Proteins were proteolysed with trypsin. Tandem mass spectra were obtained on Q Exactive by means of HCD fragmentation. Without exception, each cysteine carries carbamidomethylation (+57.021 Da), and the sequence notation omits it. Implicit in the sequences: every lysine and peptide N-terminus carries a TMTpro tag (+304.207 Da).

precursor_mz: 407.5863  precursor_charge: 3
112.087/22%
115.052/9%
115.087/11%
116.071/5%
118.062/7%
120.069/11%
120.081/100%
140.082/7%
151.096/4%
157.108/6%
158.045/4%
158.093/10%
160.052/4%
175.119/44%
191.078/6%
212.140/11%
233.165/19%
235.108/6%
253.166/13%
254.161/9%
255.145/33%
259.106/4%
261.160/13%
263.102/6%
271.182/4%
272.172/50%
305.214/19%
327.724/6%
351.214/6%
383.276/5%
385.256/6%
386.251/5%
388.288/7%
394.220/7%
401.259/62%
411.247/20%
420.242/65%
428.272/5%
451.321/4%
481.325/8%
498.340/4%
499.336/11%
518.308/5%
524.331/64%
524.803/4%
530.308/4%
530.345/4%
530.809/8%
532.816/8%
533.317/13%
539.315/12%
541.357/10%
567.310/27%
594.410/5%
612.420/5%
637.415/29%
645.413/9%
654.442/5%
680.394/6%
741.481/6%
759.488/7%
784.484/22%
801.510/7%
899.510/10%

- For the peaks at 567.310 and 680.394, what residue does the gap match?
  Difference 113.084, in line with leucine or isoleucine (L/I) (residue mass 113.084).

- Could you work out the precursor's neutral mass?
  Multiplying (m/z − 1.00728) by 3 gives a neutral mass of 1219.737 Da.

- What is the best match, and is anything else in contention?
  - DFLLRPR (99%)

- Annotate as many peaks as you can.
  [(112.09, "immonium R-17"), (120.08, "immonium F"), (157.11, "y1-18"), (158.09, "y1-17"), (175.12, "y1"), (233.17, "FL-28 internal"), (254.16, "y2-18"), (255.15, "y2-17"), (261.16, "FL internal"), (271.18, "y4(2+)"), (272.17, "y2"), (305.21, "whole tag"), (327.72, "y5(2+)"), (383.28, "LLR internal"), (401.26, "y6(2+)"), (411.25, "y3-17"), (420.24, "b1"), (428.27, "y3"), (524.33, "y4-17"), (530.35, "FLLR internal"), (539.32, "a2"), (541.36, "y4"), (567.31, "b2"), (637.42, "y5-17"), (654.44, "y5"), (680.39, "b3"), (784.48, "y6-17"), (801.51, "y6")]

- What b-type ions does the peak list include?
  b1, b2 and b3.

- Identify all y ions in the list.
  y1, y2, y3, y4, y5 and y6.